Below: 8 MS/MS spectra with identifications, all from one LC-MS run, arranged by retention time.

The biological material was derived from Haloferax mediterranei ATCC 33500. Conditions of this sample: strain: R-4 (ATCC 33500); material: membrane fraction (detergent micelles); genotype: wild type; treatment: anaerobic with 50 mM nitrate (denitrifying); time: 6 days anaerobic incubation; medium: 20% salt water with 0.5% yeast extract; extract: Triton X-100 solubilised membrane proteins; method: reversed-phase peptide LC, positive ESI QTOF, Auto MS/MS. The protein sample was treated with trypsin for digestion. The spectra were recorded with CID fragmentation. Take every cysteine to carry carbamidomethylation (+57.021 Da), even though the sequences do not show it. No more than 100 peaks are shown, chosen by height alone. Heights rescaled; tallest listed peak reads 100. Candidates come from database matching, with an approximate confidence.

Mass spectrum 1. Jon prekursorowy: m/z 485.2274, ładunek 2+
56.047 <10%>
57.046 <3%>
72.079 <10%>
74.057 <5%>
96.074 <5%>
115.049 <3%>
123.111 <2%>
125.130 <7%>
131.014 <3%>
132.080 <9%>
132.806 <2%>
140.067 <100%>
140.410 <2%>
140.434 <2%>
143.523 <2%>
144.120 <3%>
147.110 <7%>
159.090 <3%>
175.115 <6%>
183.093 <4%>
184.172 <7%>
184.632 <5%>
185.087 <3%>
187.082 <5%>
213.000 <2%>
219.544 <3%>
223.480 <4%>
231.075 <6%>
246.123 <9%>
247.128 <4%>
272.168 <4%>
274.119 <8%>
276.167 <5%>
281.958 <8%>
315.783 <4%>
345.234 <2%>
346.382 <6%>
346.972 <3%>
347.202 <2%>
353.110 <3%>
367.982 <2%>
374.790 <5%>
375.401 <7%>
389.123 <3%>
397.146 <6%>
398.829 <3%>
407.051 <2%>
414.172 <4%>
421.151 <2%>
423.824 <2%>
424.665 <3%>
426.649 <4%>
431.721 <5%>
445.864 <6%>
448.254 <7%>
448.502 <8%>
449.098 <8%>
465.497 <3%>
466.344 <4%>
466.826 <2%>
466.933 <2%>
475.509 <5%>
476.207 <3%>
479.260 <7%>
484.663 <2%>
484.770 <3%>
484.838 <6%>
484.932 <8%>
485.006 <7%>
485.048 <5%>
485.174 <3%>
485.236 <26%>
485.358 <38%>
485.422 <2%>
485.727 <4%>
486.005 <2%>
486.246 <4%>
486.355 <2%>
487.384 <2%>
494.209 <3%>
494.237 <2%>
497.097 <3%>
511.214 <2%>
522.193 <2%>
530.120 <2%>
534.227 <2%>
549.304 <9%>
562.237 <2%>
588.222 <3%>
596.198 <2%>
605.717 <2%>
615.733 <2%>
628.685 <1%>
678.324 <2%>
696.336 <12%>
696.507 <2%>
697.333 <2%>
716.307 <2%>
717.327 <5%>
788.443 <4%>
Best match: SWM(+15.99)TTATR [0.90]
Ion assignments: 159.090 (imm W) | 246.123 (a2) | 247.128 (a2+i) | 274.119 (b2) | 276.167 (y2) | 347.202 (y3) | 421.151 (b3) | 448.254 (y4) | 494.209 (a4) | 522.193 (b4) | 549.304 (y5) | 678.324 (y6-18) | 696.336 (y6)

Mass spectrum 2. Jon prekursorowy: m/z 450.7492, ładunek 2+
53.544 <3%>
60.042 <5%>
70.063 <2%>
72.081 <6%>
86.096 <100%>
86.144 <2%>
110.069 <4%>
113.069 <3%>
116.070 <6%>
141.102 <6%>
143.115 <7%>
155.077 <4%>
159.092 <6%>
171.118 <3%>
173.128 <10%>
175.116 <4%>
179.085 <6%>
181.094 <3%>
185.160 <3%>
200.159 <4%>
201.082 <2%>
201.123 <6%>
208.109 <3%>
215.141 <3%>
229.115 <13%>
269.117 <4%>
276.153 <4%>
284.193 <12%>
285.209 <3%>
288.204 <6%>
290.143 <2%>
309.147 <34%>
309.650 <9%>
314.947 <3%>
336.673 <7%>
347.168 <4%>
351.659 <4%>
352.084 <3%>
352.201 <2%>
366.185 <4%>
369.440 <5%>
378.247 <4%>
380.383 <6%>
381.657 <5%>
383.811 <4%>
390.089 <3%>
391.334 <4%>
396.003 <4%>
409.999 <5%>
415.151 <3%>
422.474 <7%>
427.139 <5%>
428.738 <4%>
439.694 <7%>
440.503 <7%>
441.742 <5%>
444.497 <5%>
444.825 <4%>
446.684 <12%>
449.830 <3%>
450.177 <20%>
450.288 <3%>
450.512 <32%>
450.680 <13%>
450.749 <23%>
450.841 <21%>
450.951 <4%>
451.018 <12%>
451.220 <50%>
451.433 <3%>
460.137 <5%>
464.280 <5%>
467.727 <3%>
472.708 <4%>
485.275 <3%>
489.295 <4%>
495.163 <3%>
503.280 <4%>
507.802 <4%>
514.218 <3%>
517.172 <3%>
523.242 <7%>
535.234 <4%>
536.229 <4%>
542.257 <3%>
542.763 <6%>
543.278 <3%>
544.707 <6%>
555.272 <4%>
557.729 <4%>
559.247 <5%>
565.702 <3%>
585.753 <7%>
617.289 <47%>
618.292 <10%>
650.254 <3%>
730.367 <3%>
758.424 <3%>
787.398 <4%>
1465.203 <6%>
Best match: LGIPTEDR [0.90]
Ion assignments: 70.063 (imm P) | 86.096 (imm L/I) | 143.115 (a2) | 175.116 (y1) | 284.193 (b3) | 290.143 (y2) | 309.147 (y5(2+)) | 309.650 (y5(2+)+i) | 441.742 (precursor-18(2+)) | 464.280 (b5-18) | 617.289 (y5) | 618.292 (y5+i) | 730.367 (y6) | 787.398 (y7)

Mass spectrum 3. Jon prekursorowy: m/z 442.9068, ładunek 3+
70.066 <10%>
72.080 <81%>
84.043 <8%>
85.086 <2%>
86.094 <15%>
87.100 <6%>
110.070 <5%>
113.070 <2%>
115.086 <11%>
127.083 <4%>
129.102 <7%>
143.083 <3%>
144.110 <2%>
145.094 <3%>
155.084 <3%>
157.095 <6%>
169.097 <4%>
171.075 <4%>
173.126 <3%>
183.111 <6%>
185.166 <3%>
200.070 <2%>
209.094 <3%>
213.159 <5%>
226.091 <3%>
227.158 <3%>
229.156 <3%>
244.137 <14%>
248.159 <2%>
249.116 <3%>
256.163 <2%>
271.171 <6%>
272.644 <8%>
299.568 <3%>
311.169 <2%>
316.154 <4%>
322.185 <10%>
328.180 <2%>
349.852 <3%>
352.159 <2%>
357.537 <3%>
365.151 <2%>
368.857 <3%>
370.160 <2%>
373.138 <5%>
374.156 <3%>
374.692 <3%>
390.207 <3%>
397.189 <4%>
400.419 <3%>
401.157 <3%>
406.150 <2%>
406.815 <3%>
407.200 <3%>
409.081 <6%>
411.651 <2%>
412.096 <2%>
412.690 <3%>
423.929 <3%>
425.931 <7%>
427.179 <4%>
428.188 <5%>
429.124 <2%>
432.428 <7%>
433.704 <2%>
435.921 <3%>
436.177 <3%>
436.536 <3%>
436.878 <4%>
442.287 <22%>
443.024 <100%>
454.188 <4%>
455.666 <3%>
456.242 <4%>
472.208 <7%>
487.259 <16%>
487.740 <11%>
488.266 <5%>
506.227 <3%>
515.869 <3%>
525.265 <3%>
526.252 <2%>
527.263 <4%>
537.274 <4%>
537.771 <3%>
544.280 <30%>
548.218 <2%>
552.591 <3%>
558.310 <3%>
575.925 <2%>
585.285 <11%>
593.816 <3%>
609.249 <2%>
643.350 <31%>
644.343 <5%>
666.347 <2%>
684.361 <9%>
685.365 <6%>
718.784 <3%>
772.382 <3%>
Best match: VGAEDLVVGPNTR [0.99]
Ion assignments: 70.066 (imm P) | 72.080 (imm V) | 84.043 (imm E-18) | 86.094 (imm L/I) | 129.102 (a2) | 157.095 (b2) | 185.166 (int LV-28) | 213.159 (int LV) | 244.137 (y4(2+)) | 256.163 (int VVG) | 272.644 (y5(2+)) | 322.185 (y6(2+)) | 390.207 (y3) | 454.188 (b5-18) | 472.208 (b5) | 487.259 (y4) | 488.266 (y4+i) | 527.263 (y5-17) | 544.280 (y5) | 585.285 (b6) | 643.350 (y6) | 666.347 (b7-18) | 684.361 (b7) | 685.365 (b7+i)

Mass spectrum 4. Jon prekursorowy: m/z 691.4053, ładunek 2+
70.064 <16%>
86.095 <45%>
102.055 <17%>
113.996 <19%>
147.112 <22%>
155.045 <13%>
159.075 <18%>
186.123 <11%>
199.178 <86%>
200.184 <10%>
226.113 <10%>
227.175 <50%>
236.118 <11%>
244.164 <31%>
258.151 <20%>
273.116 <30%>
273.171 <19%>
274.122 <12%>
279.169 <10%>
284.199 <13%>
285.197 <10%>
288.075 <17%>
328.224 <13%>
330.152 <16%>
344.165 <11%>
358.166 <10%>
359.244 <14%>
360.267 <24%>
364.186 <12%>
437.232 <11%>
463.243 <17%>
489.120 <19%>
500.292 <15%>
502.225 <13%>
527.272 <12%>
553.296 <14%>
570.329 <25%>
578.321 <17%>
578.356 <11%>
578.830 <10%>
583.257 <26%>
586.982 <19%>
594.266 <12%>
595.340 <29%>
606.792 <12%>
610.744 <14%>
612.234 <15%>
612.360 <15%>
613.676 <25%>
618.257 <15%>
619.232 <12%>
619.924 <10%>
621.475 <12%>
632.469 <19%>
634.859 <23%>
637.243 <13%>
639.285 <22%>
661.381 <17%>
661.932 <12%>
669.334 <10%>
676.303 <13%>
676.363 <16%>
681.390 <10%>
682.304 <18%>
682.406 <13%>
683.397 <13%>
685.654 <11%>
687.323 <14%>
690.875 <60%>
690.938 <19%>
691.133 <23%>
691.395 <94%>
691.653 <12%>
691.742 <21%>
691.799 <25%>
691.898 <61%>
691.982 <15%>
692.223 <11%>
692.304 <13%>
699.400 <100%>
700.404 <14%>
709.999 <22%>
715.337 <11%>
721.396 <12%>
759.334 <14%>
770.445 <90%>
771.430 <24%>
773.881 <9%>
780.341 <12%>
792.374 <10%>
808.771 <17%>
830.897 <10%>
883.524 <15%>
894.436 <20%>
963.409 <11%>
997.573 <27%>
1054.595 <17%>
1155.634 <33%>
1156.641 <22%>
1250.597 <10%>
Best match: ILTGNLAPDGAVLK [0.99]
Ion assignments: 70.064 (imm P) | 86.095 (imm L/I) | 147.112 (y1) | 199.178 (a2) | 200.184 (a2+i) | 227.175 (b2) | 273.116 (int TGN) | 274.122 (int TGN+i) | 284.199 (int AVL) | 328.224 (b3) | 553.296 (int PDGAVL) | 578.321 (y12(2+)) | 595.340 (b6-17) | 612.360 (b6) | 634.859 (y13(2+)) | 681.390 (y7-18) | 682.406 (precursor-18(2+)) | 683.397 (b7) | 699.400 (y7) | 700.404 (y7+i) | 770.445 (y8) | 883.524 (y9) | 997.573 (y10) | 1054.595 (y11) | 1155.634 (y12) | 1156.641 (y12+i)

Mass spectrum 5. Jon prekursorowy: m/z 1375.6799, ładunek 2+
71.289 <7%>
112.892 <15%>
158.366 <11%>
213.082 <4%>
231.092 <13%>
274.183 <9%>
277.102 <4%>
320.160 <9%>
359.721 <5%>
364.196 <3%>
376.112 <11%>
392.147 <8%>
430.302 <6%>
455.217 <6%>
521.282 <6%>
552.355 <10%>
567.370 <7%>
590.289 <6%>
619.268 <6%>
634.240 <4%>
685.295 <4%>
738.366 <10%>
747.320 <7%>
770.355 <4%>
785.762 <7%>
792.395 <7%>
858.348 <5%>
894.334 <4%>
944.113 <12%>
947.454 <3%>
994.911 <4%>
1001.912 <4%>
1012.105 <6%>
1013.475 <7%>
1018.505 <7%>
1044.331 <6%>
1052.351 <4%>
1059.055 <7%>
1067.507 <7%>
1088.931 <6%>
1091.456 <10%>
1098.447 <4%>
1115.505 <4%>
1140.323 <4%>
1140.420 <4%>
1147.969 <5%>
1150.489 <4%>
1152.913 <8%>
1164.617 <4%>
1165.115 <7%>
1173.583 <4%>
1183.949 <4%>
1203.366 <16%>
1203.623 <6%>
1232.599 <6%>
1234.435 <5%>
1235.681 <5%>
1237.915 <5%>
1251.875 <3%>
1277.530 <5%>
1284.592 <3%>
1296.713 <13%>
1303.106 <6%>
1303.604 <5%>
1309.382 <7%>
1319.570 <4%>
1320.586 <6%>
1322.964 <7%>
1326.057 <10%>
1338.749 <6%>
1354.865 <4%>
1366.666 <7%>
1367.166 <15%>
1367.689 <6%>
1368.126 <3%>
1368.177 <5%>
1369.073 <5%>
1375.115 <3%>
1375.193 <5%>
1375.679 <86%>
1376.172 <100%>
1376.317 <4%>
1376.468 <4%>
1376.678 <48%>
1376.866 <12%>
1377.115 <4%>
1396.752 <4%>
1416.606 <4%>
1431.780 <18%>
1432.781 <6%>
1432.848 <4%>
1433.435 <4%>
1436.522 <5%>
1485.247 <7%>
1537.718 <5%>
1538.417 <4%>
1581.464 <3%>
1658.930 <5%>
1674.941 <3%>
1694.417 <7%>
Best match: EEYPDIEVTENPVAGGAGQNLHAVIK [0.90]
Ion assignments: 430.302 (y4) | 567.370 (y5) | 634.240 (b5) | 747.320 (b6) | 858.348 (b7-18) | 1059.055 (y21(2+)) | 1165.115 (y23(2+)) | 1235.681 (y13) | 1319.570 (b11) | 1366.666 (precursor-18(2+)) | 1367.166 (precursor-17(2+)) | 1375.679 (precursor(2+)) | 1376.172 (precursor(2+)+i) | 1376.678 (precursor(2+)+2i) | 1416.606 (b12) | 1431.780 (y15) | 1432.781 (y15+i)

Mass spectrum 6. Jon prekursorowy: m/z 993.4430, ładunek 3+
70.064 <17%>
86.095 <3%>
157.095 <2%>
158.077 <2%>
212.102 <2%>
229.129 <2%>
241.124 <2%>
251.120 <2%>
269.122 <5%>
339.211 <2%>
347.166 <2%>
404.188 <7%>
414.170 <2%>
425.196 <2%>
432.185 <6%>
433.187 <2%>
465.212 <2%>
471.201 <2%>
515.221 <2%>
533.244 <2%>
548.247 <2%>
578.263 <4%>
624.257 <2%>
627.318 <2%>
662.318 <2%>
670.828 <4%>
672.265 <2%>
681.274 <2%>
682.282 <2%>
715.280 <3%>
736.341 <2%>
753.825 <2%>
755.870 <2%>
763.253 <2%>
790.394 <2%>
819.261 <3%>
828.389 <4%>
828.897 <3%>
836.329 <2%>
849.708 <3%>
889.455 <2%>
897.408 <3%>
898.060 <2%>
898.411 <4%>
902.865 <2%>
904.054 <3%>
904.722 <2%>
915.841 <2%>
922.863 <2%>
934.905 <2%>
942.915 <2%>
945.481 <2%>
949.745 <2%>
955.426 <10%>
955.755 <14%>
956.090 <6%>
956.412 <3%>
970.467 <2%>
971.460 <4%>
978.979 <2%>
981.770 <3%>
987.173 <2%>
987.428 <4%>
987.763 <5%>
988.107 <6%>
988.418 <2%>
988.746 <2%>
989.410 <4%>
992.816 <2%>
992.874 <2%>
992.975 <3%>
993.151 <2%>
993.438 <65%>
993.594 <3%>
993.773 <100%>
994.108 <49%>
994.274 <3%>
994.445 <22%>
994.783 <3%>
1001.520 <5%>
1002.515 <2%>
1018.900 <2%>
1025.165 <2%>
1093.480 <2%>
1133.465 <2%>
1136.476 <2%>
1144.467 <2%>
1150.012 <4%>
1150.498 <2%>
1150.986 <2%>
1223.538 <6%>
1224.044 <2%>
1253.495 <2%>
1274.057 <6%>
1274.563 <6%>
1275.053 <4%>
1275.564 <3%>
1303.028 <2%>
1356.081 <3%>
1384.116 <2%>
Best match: GGPGYTFDDEFHSDLSHDGPGVLSMANR [0.90]
Ion assignments: 70.064 (imm P) | 86.095 (imm L/I) | 212.102 (b3) | 269.122 (b4) | 414.170 (b5-18) | 432.185 (b5) | 433.187 (b5+i) | 515.221 (b6-18) | 533.244 (b6) | 578.263 (y5) | 627.318 (y12(2+)) | 662.318 (y13-17(2+)) | 670.828 (y13(2+)) | 828.389 (y16(2+)) | 828.897 (y16(2+)+i) | 922.863 (b17-18(2+)) | 955.426 (y26(3+)) | 955.755 (y26(3+)+i) | 956.090 (y26(3+)+2i) | 970.467 (y18(2+)) | 987.428 (precursor-18(3+)) | 987.763 (precursor-18(3+)+i) | 989.410 (b18(2+)) | 993.438 (precursor(3+)) | 993.773 (precursor(3+)+i) | 994.108 (precursor(3+)+2i) | 994.445 (precursor(3+)+3i) | 1001.520 (y10) | 1002.515 (y10+i) | 1144.467 (b22(2+)) | 1150.012 (y21(2+)) | 1223.538 (y22(2+)) | 1224.044 (y22(2+)+i) | 1274.057 (y23(2+)) | 1274.563 (y23(2+)+i) | 1384.116 (y25(2+))

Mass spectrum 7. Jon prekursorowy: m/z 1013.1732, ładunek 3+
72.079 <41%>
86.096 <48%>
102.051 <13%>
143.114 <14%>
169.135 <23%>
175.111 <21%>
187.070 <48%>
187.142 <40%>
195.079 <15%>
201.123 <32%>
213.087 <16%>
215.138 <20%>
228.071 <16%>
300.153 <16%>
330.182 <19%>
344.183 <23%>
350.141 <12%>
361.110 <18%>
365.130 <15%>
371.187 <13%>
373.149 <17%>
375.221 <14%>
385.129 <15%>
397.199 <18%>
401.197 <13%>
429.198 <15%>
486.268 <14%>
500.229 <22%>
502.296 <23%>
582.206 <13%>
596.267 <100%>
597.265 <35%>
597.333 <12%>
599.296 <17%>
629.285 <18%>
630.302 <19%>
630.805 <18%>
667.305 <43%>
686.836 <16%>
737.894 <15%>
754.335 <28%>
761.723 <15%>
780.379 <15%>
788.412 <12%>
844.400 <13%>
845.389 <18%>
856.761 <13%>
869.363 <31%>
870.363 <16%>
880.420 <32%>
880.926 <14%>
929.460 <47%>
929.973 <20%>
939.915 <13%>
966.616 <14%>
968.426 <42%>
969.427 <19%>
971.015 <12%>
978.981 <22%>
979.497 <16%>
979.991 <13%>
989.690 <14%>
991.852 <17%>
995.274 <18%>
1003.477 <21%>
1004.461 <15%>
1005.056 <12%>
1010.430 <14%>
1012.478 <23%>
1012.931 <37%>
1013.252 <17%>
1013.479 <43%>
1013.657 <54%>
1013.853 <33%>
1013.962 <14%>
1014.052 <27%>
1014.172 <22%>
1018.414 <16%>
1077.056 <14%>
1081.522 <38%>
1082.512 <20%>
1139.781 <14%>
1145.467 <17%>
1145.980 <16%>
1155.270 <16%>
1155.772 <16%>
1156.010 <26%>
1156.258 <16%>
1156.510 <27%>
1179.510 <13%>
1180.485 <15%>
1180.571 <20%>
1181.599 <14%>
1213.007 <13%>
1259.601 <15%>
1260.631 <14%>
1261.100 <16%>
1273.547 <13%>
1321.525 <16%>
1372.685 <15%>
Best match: LSTTVTNADGEAVIEGEAVVLVDSAPDHVE [0.90]
Ion assignments: 72.079 (imm V) | 86.096 (imm L/I) | 201.123 (b2) | 300.153 (int EAV) | 429.198 (int IEGE) | 502.296 (b5) | 596.267 (y5) | 597.265 (y5+i) | 667.305 (y6) | 754.335 (y7) | 788.412 (b8) | 869.363 (y8) | 870.363 (y8+i) | 968.426 (y9) | 969.427 (y9+i) | 1081.522 (y10) | 1180.571 (y11) | 1259.601 (b13) | 1372.685 (b14)

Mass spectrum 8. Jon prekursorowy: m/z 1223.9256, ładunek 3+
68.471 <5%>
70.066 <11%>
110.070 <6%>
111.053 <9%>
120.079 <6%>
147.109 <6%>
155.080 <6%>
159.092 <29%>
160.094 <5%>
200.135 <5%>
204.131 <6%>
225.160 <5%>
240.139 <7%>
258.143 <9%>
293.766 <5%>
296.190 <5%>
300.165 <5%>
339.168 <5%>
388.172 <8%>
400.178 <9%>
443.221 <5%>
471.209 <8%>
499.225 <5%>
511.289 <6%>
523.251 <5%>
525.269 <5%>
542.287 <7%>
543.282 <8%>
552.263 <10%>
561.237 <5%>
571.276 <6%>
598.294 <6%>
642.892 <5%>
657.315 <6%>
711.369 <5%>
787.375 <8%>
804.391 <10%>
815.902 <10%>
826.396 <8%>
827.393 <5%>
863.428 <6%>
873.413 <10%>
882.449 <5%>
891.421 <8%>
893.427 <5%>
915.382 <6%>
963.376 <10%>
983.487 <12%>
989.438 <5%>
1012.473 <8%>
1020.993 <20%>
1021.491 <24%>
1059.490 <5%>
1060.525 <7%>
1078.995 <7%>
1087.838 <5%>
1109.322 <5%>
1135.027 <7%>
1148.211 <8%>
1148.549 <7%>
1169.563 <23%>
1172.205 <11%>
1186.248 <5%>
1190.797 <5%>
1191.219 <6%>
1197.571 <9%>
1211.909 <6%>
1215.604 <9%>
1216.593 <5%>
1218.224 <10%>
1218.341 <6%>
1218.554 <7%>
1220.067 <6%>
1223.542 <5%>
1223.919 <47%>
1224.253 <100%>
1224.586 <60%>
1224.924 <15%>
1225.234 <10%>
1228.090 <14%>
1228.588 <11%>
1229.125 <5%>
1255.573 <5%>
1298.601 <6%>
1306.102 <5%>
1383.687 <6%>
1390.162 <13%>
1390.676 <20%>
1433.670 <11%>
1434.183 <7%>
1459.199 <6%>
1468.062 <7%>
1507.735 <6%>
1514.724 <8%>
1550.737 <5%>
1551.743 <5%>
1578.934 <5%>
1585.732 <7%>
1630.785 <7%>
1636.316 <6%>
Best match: VGAGDGLSFSPAGVWIDPGTTVTWEWTGEGGAHNIK [0.90]
Ion assignments: 70.066 (imm P) | 110.070 (imm H) | 120.079 (imm F) | 155.080 (int PG) | 159.092 (imm W) | 160.094 (imm W+i) | 200.135 (a3) | 258.143 (int GLS) | 400.178 (b5) | 511.289 (y4) | 657.315 (b8) | 804.391 (b9) | 863.428 (a10) | 873.413 (b10-18) | 882.449 (y9) | 891.421 (b10) | 893.427 (y16(2+)) | 983.487 (y10) | 1012.473 (y19-17(2+)) | 1020.993 (y19(2+)) | 1021.491 (y19(2+)+i) | 1059.490 (b12) | 1135.027 (y21(2+)) | 1148.211 (y33(3+)) | 1148.549 (y33(3+)+i) | 1169.563 (y11) | 1197.571 (b14-18) | 1215.604 (b14) | 1218.224 (precursor-17(3+)) | 1218.554 (precursor-17(3+)+i) | 1223.919 (precursor(3+)) | 1224.253 (precursor(3+)+i) | 1224.586 (precursor(3+)+2i) | 1224.924 (precursor(3+)+3i) | 1228.090 (y22(2+)) | 1228.588 (y22(2+)+i) | 1298.601 (y12) | 1306.102 (y24(2+)) | 1383.687 (b15-18) | 1390.162 (y26(2+)) | 1433.670 (y27(2+)) | 1434.183 (y27(2+)+i) | 1550.737 (y29(2+)) | 1585.732 (y14)